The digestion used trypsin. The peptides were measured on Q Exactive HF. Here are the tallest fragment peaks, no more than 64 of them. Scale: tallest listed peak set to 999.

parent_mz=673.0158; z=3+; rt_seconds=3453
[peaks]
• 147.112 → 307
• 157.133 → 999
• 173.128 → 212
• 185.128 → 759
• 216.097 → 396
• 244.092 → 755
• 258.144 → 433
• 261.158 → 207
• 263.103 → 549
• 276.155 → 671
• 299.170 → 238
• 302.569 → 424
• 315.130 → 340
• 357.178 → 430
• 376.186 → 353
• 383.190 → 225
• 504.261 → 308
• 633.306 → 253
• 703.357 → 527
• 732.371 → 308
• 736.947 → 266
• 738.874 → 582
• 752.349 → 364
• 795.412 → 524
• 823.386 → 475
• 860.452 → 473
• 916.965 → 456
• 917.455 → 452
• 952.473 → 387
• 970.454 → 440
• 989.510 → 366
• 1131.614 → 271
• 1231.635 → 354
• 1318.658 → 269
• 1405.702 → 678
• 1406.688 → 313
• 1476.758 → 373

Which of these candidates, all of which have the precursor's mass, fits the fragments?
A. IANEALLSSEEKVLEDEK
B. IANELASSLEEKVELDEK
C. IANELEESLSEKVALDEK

It's B: IANELASSLEEKVELDEK.

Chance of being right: 99%
Explained peaks: 147.112 = y1, 157.133 = a2, 185.128 = b2, 216.097 = internal NE-CO, 244.092 = internal NE, 258.144 = y2-H2O, 276.155 = y2, 299.170 = b3, 315.130 = internal ANE, 357.178 = internal NEL, 504.261 = y4, 633.306 = y5, 703.357 = y12++, 732.371 = y6, 738.874 = y13++, 795.412 = y14++, 916.965 = y16++, 952.473 = y17++, 989.510 = y8, 1231.635 = y10, 1318.658 = y11, 1405.702 = y12, 1476.758 = y13